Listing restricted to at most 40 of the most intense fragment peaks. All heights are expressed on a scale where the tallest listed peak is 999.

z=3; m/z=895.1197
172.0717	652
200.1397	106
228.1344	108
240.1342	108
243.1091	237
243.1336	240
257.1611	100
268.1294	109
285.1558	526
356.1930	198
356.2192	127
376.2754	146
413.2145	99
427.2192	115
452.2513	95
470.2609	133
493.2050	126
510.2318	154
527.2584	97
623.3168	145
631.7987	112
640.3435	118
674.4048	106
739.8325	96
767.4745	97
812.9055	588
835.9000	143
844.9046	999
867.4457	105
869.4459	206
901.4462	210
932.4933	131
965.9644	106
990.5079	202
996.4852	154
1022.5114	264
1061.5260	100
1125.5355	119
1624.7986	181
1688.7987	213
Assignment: NGIQNILEIPLTDHEEESM(+15.99)QK(+229.16) (99%)
Mods: oxidation on M19 and a TMT 6/10/11-plex tag on K21; Formula: C111[13C]4H188N29[15N]O41S; Theoretical neutral mass: 2682.3374 Da; Matched intensity: 95%; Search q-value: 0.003; Measured neutral mass: 2682.337 Da
Peak identities:
376.2754  y1
867.4457  y5
996.4852  y6
1125.5355  y7
631.7987  y8²⁺
739.8325  y10²⁺
1688.7987  y12
844.9046  y12²⁺
901.4462  y13²⁺
965.9644  y14²⁺
1022.5114  y15²⁺
172.0717  b2
285.1558  b3
413.2145  b4
527.2584  b5
640.3435  b6
674.4048  y4-CH4SO
932.4933  y6-CH4SO
1061.5260  y7-CH4SO
1624.7986  y12-CH4SO
812.9055  y12-CH4SO²⁺
835.9000  y12-H2O²⁺
869.4459  y13-CH4SO²⁺
990.5079  y15-CH4SO²⁺
268.1294  b3-NH3
510.2318  b5-NH3
623.3168  b6-NH3
257.1611  a3
200.1397  int. NI-CO
228.1344  int. NI
243.1091  int. QN
243.1336  int. LE
356.1930  int. IQN
356.2192  int. ILE
427.2192  int. PLTD
470.2609  int. NILE

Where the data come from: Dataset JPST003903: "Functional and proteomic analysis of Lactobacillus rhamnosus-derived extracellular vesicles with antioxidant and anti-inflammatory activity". Material from Lacticaseibacillus rhamnosus was analysed. Sample conditions: strain: BS-Pro-8 (KCTC 15876BP); material: bacterial vesicles (extracellular vesicles and cell-derived vesicles, pooled); method: TMT 6-plex, nano-LC C18, Orbitrap Exploris 480; tmt channels: extracellular vesicles and cell-derived vesicles. Protease for the digest: trypsin. Fragmentation method: HCD.